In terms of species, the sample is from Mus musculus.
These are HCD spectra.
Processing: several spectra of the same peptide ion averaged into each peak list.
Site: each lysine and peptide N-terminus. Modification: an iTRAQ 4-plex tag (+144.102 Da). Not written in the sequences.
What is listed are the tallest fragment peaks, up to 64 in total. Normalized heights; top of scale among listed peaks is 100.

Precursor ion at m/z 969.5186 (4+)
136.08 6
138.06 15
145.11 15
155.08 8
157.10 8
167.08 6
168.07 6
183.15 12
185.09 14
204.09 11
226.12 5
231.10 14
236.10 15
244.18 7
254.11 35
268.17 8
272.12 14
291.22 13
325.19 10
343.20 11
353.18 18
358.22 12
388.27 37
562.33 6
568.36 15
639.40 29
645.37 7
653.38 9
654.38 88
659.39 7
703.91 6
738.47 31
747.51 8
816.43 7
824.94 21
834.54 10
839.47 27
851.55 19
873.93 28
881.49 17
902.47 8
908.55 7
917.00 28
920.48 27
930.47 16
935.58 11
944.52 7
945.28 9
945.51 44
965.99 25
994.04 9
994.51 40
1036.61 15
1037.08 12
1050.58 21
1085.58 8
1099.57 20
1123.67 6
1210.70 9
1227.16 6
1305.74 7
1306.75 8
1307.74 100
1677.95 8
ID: VGGPLAVLGPSRS[Phospho]SEDLAGPLPSSVPSSTTSSKPK (0.50); alternatively VGGPLAVLGPS[Phospho]RSSEDLAGPLPSSVPSSTTSSKPK (0.40); alternatively VGGPLAVLGPSRSS[Phospho]EDLAGPLPSSVPSSTTSSKPK (0.10)
The peaks do not settle the modification site.
Species: Mus musculus
Fragment ions, taking the likeliest candidate: 291.22: y1+, 388.27: y2+, 747.51: y4+, 834.54: y5+, 935.58: y6+, 1036.61: y7+, 1123.67: y8+, 562.33: y8++, 1210.70: y9+, 1307.74: y10+, 654.38: y10++, 703.91: y11++, 1677.95: y14+, 839.47: y14++, 944.52: y16++, 244.18: b1+, 358.22: b3+, 568.36: b5+, 639.40: b6+, 738.47: b7+, 851.55: b8+, 908.55: b9+, 816.43: b15++, 873.93: b16++, 930.47: b17++, 965.99: b18++, 994.51: b19++, 1099.57: b21++, 645.37: y10-H2O++, 659.39: b13-H3PO4++, 824.94: b16-H3PO4++, 881.49: b17-H3PO4++, 917.00: b18-H3PO4++, 945.51: b19-H3PO4++, 994.04: b20-H3PO4++, 1050.58: b21-H3PO4++, 155.08: internal-GP, 157.10: internal-PS-CO, 167.08: internal-PS-H2O, 185.09: internal-PS, 226.12: internal-AGP, 254.11: internal-PSS-H2O, 268.17: internal-GPL, 272.12: internal-PSS, 325.19: internal-GGPL, 145.11: cleaved tag